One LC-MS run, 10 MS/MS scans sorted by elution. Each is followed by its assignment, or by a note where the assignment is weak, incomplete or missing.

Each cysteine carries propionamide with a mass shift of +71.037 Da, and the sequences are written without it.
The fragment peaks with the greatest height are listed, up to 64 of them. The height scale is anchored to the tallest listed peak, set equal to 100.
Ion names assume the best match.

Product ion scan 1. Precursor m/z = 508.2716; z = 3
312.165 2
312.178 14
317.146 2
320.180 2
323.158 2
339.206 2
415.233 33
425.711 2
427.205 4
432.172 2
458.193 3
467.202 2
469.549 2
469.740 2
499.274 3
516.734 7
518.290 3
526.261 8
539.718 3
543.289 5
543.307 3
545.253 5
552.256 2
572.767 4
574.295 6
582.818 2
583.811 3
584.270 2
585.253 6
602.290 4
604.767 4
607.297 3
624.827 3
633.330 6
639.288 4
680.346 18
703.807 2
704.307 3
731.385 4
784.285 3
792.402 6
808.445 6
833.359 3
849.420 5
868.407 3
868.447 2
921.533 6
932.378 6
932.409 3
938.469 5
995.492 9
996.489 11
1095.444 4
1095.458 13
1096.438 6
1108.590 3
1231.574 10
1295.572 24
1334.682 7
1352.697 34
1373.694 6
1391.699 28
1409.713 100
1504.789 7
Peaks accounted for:
y5 415.233
y6 543.289
y7 680.346
y8 808.445
y9 921.533
y10²⁺ 518.290
y11²⁺ 582.818
y12²⁺ 633.330
y13 1352.697
y14 1409.713
b6 602.290
b10 1108.590
y6-NH3 526.261
y11-NH3²⁺ 574.295
y12-NH3²⁺ 624.827
y13-H2O 1334.682
y14-H2O 1391.699
b6-H2O 584.270
b6-NH3 585.253
int(STEN) 432.172
Peptide: IGSTENLKHQPGGGK, probability 99%
Theoretical neutral mass: 1521.7900 Da | Bonds covered: 10 of 14 | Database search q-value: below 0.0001 | Protein: Microtubule-associated protein tau (MAPT, P10636)

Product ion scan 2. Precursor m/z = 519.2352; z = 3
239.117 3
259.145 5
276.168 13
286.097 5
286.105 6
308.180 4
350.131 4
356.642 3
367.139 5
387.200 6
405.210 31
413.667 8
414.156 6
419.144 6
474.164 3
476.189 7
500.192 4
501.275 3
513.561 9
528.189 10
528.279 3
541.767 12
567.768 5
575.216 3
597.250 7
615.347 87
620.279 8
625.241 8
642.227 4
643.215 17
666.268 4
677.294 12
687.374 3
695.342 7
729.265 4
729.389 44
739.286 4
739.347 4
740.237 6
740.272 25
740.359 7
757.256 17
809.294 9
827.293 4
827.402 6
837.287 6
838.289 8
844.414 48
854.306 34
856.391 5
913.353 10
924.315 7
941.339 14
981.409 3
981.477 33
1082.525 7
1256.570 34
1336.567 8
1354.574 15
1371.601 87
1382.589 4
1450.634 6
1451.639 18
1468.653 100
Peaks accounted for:
y2 276.168
y3 405.210
y5 615.347
y5²⁺ 308.180
y6 729.389
y7 844.414
y8 981.477
y9 1082.525
y9²⁺ 541.767
y10 1256.570
y11 1371.601
y12 1468.653
b4 474.164
b5 575.216
b6²⁺ 356.642
b7 827.293
b7²⁺ 414.156
b8 941.339
y2-NH3 259.145
y3-H2O 387.200
y4-NH3 501.275
y7-NH3 827.402
y10-NH3²⁺ 620.279
y11-NH3 1354.574
y11-H2O²⁺ 677.294
y12-H2O 1450.634
y12-NH3 1451.639
b7-H2O 809.294
b8-NH3 924.315
a8 913.353
precursor-NH3³⁺ 513.561
int(HDN) 367.139
int(DCTH) 528.189
int(PDCTH) 625.241
int(PDCTHD) 740.272
Peptide: SPDCTHDNPLETR, probability 99%
Theoretical neutral mass: 1554.6733 Da | Bonds covered: 10 of 12 | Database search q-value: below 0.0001 | Protein: Sodium/potassium-transporting ATPase subunit alpha-3 (ATP1A3, P13637)

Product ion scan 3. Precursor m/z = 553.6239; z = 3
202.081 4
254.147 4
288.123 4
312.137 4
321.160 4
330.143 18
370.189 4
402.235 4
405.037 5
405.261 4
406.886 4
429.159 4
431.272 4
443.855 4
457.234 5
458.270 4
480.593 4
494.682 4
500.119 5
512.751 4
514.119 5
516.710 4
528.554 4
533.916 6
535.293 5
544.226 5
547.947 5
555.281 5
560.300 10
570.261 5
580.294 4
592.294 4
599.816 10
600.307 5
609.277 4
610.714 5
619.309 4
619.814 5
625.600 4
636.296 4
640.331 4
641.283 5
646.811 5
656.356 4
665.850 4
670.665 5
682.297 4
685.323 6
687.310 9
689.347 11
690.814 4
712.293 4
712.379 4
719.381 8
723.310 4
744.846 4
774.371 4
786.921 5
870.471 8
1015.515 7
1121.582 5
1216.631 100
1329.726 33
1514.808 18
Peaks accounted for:
y9²⁺ 560.300
y10 1216.631
y11 1329.726
y13 1514.808
b3 202.081
b4 330.143
y6-NH3 774.371
y8-NH3 1015.515
y10-H2O²⁺ 599.816
y10-NH3²⁺ 600.307
y11-H2O²⁺ 656.356
b4-H2O 312.137
precursor-NH3³⁺ 547.947
int(PSLQE) 555.281
Peptide: SGGQLPSLQEETTRR, probability 90%
Theoretical neutral mass: 1657.8384 Da | Bonds covered: 5 of 14 | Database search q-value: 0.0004 | Protein: Protein FAM171A1 (FAM171A1, Q5VUB5)

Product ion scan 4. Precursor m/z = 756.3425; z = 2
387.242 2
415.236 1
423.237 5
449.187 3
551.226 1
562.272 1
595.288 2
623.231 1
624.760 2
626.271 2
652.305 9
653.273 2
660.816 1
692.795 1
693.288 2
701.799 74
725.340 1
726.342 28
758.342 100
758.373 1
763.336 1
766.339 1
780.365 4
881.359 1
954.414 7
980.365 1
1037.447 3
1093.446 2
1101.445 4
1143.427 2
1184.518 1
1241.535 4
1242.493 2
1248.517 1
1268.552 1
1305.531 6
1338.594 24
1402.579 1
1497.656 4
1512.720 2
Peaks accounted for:
y6 766.339
y7 881.359
y9 1143.427
y10 1242.493
Peptide: GLVVDM[+15.9949]DGFEEER, probability 90%
Theoretical neutral mass: 1510.6610 Da | Bonds covered: 4 of 12 | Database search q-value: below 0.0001 | Protein: Alanine--tRNA ligase, cytoplasmic (AARS1, P49588)

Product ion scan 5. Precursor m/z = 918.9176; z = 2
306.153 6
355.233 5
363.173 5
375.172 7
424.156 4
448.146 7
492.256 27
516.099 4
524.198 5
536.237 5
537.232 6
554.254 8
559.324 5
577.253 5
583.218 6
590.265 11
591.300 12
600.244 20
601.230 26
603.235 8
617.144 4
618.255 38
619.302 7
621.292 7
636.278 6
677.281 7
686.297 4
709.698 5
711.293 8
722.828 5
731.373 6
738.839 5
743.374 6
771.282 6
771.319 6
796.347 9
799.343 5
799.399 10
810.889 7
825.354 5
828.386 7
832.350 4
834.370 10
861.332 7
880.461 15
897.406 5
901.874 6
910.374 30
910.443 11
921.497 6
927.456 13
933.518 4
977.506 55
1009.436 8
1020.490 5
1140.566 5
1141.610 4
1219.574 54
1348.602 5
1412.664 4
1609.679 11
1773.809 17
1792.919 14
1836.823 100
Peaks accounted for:
y4 492.256
y5 621.292
y7 910.374
y8 1009.436
y10 1219.574
y11 1348.602
y13 1609.679
b4 375.172
b6 618.255
b8 828.386
b9 927.456
y12-H2O²⁺ 722.828
y13-H2O²⁺ 796.347
y14-NH3²⁺ 825.354
b6-CH4SO 554.254
b6-H2O 600.244
b6-NH3 601.230
b9-NH3 910.443
precursor 1836.823
int(GM[+15.9949]NE) 448.146
Peptide: GIGM[+15.9949]NEPLVDCEGYPR, probability 99%
Theoretical neutral mass: 1835.8182 Da | Bonds covered: 8 of 15 | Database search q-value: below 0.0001 | Protein: 26S proteasome non-ATPase regulatory subunit 9 (PSMD9, O00233)

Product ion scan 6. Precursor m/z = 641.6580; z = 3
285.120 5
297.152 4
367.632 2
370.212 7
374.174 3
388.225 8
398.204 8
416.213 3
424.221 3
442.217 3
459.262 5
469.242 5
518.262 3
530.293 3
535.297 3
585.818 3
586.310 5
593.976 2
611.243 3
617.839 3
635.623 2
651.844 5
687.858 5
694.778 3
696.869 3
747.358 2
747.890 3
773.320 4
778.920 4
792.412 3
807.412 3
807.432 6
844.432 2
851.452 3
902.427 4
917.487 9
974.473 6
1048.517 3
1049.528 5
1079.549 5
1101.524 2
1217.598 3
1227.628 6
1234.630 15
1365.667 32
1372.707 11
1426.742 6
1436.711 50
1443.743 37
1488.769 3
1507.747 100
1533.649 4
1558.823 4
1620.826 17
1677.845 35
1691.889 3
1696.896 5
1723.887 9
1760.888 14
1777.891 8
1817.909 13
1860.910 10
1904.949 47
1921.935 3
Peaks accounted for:
y4 535.297
y7 917.487
y8 1048.517
y10 1234.630
y11 1365.667
y12 1436.711
y13 1507.747
y14 1620.826
y15 1677.845
b5 416.213
y4-NH3 518.262
y10-NH3 1217.598
y12-CH4SO 1372.707
y13-CH4SO 1443.743
y16-H2O 1760.888
y17-H2O 1817.909
b4-H2O 285.120
b5-H2O 398.204
b6-H2O 469.242
Peptide: SGTGIAAMSVMRPEQIM[+15.9949]K, probability 99%
Theoretical neutral mass: 1921.9424 Da | Bonds covered: 9 of 17 | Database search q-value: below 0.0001 | Protein: V-type proton ATPase 16 kDa proteolipid subunit c (ATP6V0C, P27449)

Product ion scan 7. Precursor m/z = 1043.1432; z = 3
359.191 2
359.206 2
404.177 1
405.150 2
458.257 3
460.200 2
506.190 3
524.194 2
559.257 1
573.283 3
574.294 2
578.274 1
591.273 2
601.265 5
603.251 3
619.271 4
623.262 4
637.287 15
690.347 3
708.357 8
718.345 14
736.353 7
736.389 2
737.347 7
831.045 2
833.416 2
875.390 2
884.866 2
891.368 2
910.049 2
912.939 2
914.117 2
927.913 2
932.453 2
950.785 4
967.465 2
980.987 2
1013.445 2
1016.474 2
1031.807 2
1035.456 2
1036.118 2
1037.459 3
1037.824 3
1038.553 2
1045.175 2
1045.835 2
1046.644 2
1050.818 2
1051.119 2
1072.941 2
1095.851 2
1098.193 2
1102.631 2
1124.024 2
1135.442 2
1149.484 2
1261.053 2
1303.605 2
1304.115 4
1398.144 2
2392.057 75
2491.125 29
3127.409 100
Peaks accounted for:
y8 1035.456
y20 2392.057
y21 2491.125
b5 524.194
b6 637.287
b7 736.353
b8 833.416
b5-H2O 506.190
b6-H2O 619.271
b7-H2O 718.345
b23-H2O²⁺ 1303.605
a7 708.357
precursor-NH3³⁺ 1037.459
precursor 3127.409
int(GSTI) 359.191
b23-H2O²⁺ M+1 1304.115
Peptide: YDGSTIVPGEQGAEYQHFIQQCTDDVR, probability 60%

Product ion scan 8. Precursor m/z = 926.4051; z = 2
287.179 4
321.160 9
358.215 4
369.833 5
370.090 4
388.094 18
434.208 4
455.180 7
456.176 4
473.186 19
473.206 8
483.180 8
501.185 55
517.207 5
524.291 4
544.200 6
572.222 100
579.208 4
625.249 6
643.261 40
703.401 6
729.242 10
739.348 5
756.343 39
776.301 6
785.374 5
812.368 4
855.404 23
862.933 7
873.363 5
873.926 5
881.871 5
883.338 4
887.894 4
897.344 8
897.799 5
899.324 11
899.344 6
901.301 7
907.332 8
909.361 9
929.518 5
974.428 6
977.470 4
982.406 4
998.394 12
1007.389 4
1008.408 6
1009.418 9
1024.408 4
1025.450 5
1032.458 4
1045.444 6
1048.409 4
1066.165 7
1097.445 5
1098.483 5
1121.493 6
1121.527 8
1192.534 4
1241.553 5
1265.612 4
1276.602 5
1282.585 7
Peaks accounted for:
y2 321.160
b4 501.185
b5 572.222
b6 643.261
b7 756.343
b8 855.404
y11-NH3 1192.534
b3-H2O 370.090
b6-H2O 625.249
a4 473.186
Peptide: [+42.0106]-DDDIAALVVDNGSGM[+15.9949]CK, probability 90%
Theoretical neutral mass: 1850.8026 Da | Bonds covered: 6 of 16 | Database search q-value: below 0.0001 | Protein: Actin, cytoplasmic 1 (ACTB, P60709)

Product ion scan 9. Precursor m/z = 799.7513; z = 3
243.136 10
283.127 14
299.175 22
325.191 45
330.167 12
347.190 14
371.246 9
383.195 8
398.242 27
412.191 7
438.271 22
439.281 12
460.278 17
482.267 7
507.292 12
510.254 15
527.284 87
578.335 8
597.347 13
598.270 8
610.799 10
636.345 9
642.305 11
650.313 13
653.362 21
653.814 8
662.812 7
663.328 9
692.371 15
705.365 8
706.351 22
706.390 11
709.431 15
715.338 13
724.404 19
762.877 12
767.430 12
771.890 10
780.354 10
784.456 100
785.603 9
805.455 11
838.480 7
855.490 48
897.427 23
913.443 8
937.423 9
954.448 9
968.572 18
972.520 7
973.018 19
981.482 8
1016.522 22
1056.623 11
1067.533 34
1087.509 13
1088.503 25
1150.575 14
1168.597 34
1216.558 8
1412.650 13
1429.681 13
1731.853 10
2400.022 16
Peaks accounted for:
y3 347.190
y4 460.278
y7 784.456
y8 855.490
y9 968.572
b3 299.175
b4 398.242
b5 527.284
b9 897.427
b10 954.448
b11 1067.533
b12 1168.597
b14 1429.681
y2-NH3 243.136
y3-NH3 330.167
y7-NH3 767.430
y8-NH3 838.480
b5-NH3 510.254
b10-NH3 937.423
b12-H2O 1150.575
b14-NH3 1412.650
int(PNII) 438.271
int(PNIISQ) 653.362
Peptide: ALNVEPDGTGLTCSLAPNIISQL, probability 99%
Theoretical neutral mass: 2396.2257 Da | Bonds covered: 12 of 22 | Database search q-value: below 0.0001 | Protein: Peroxiredoxin-5, mitochondrial (PRDX5, P30044)

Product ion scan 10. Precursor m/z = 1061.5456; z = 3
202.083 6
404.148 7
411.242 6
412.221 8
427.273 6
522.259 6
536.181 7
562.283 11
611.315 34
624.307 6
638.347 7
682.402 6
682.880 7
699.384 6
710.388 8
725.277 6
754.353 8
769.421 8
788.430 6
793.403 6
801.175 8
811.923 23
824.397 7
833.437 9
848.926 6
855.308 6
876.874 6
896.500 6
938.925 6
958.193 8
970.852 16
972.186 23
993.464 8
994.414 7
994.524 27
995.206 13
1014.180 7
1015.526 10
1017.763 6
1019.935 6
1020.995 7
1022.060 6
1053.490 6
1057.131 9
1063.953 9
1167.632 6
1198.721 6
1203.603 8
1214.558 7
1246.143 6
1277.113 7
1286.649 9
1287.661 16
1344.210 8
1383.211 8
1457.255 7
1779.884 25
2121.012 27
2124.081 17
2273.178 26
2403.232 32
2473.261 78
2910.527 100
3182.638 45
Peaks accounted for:
y11²⁺ 682.880
y14²⁺ 833.437
y19 2273.178
y21 2473.261
y22²⁺ 1286.649
y25 2910.527
y25³⁺ 970.852
y26³⁺ 994.524
b2 202.083
b6 611.315
b7 710.388
precursor 3182.638
Peptide: SNAPQIVAEMLSYLETADYSIREEIVLK, probability 90%
Theoretical neutral mass: 3181.6217 Da | Bonds covered: 7 of 27 | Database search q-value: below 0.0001 | Protein: AP-2 complex subunit alpha-2 (AP2A2, O94973)

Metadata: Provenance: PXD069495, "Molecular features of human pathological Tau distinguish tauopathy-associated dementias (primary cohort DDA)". The sample was prepared from Homo sapiens. The sample: material: cerebral cortex; clinical group: Alzheimer disease; extract: sarkosyl-insoluble fraction. Proteolytic enzyme: trypsin. The spectra were recorded on timsTOF Pro.